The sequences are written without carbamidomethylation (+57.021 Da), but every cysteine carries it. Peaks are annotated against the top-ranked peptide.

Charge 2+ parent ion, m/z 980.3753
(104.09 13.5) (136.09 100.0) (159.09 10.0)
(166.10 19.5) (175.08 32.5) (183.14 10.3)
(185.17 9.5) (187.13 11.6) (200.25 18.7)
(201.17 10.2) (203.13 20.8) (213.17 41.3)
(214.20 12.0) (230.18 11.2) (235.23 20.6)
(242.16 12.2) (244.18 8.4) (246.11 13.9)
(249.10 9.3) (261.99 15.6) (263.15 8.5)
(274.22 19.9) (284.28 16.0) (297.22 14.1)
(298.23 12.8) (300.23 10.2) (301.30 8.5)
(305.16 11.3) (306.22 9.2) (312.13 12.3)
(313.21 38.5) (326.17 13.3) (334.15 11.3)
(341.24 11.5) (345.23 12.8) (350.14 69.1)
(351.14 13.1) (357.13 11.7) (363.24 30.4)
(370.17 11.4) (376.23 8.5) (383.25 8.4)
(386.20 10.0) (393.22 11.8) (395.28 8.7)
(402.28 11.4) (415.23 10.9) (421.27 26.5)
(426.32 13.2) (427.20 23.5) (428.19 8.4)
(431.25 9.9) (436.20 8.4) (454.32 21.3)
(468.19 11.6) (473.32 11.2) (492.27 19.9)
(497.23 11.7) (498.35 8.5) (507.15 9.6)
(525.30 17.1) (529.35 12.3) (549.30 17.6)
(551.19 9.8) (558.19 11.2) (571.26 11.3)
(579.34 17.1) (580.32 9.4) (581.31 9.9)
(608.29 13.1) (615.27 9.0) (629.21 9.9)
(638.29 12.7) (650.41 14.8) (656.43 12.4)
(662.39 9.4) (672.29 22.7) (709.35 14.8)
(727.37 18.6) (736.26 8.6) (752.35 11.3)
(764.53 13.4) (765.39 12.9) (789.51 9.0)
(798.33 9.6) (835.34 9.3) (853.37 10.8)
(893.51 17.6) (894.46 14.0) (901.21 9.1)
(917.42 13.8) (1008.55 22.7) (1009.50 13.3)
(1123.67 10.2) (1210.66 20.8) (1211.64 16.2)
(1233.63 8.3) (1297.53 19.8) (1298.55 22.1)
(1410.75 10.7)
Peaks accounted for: imm(M) at 104.09, y1 at 166.10, a2 at 175.08, b2-H2O at 185.17, b2 at 203.13, a3 at 246.11, b3 at 274.22, y2 at 313.21, y3 at 370.17, y4 at 427.20, y4 isotope at 428.19, b5-H2O at 468.19, y5 at 558.19, a6 at 571.26, b6-H2O at 581.31, y6 at 615.27, b7-H2O at 638.29, b7 at 656.43, y7 at 672.29, b8-H2O at 709.35, b8 at 727.37, b9 at 798.33, y10 at 917.42
Proposed peptide: SDAPDLGAAGGMGGMGGMGGM[+15.9949]M[+15.9949] (confidence 90%) or SDAPDLGAAGGMGGMGGM[+15.9949]GGMM[+15.9949] (confidence 5%)
Monoisotopic mass: 1958.7301 Da
Matched intensity: 24%
Bond coverage: 13 of 21
Precursor neutral mass: 1958.736 Da

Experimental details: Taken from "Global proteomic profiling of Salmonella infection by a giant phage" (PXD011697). Sampled organism(s): Salmonella phage SPN3US. Protease: trypsin. The data come from Orbitrap Fusion Lumos. Fragment masses are of low resolution, good to about 0.5 m/z.